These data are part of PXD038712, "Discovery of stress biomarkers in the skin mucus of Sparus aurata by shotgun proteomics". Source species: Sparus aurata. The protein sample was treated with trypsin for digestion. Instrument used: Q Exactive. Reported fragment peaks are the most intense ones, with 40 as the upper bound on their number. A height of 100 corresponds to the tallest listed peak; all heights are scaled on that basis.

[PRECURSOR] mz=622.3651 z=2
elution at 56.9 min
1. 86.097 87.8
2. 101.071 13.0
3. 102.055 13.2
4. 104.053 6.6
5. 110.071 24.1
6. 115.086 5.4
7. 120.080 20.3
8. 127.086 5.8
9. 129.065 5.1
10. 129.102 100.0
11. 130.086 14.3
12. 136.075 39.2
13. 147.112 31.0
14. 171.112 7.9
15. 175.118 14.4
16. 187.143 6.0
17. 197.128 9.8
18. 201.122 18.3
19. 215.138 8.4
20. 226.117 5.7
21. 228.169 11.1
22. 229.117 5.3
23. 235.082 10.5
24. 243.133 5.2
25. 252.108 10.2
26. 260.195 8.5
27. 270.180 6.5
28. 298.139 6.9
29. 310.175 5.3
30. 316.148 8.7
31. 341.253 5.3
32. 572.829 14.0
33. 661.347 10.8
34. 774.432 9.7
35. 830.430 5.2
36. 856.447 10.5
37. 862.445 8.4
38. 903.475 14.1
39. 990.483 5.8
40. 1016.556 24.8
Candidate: VKLELSQGELK (99%)
Theoretical neutral mass: 1242.7184 Da | Matched intensity: 57% | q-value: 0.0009 | Protein match: Kinectin 1 (KTN1, A0A671USX8) | Observed mass: 1242.716 Da
Marked peaks: 147.112 y1, 260.195 y2, 661.347 y6, 774.432 y7, 903.475 y8, 1016.556 y9, 572.829 y10^2+, 228.169 b2, 341.253 b3, 129.102 y1-H2O, 130.086 y1-NH3, 86.097 imm L/I, 101.071 imm Q, 102.055 imm E